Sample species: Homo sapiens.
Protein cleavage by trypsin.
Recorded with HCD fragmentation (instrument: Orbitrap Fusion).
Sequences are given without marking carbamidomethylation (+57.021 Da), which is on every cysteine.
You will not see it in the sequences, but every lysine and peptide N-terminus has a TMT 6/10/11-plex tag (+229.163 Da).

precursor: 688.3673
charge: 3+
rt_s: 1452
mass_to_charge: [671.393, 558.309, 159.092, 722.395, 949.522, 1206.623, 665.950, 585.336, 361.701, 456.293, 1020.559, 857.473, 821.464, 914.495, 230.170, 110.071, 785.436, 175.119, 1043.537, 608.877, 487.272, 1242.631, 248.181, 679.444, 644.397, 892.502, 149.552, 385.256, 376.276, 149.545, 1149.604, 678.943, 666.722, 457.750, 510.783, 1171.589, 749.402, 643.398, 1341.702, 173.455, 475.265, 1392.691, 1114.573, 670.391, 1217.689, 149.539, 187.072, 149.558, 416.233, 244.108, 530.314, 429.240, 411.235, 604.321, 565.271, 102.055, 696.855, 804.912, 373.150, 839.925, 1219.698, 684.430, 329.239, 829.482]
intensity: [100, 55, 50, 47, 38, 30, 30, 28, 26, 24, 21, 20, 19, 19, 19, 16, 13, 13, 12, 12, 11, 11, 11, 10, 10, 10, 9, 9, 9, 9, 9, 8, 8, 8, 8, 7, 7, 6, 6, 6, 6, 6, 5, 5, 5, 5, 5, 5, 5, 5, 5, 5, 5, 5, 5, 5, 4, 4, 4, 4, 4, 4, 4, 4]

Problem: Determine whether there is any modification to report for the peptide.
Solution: No.

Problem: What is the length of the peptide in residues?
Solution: Number of residues: 18.

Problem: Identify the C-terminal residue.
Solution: Arginine, R.

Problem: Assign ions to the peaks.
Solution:
102.06  Imm-E
110.07  Imm-H
159.09  Imm-W
175.12  y1
187.07  internal-GE
230.17  tag ion
244.11  internal-WG
361.70  y6++
373.15  internal-WGE
385.26  y3
411.24  y7++
416.23  b2
456.29  y4
475.27  y9++
487.27  b3
510.78  y10++
530.31  a4
558.31  b4
585.34  y5
643.40  a5
671.39  b5
696.86  y13++
722.40  y6
821.46  y7
829.48  a6
839.93  b15++
857.47  b6
892.50  y8
914.50  b7
949.52  y9
1020.56  y10
1043.54  b8
1114.57  b9
1149.60  y11
1171.59  b10
1206.62  y12
1242.63  b11
1341.70  b12
1392.69  y13

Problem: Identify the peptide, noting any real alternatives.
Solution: GEAALWGEAGAVHEAPLR
Estimated confidence: secure